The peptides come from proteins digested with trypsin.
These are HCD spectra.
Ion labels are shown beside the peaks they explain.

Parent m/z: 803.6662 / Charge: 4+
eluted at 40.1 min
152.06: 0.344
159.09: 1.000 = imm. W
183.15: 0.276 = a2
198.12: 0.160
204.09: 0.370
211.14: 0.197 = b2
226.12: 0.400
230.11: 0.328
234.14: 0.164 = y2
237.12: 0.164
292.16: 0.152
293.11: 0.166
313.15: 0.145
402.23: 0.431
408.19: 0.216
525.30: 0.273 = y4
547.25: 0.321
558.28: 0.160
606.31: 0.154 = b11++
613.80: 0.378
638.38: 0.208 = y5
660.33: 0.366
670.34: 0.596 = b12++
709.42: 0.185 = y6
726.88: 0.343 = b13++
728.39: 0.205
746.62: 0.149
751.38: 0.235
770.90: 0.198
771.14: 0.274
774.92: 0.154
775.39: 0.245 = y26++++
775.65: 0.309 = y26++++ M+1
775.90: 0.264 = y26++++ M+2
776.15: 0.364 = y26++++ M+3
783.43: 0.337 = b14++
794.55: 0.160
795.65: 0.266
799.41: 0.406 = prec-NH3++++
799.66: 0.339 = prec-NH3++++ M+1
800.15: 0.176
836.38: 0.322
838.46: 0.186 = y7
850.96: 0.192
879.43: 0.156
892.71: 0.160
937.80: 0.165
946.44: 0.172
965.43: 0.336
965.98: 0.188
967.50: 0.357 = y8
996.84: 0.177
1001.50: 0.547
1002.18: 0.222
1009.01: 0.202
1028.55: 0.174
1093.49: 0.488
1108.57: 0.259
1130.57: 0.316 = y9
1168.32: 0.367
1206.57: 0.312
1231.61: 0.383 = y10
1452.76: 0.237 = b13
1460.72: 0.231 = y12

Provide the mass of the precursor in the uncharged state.
It comes to 3210.636 Da, via (m/z − 1.00728) × 4.

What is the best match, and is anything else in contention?
LPQTLSRGWGDQLIWTQTYEEALYKSK, very strong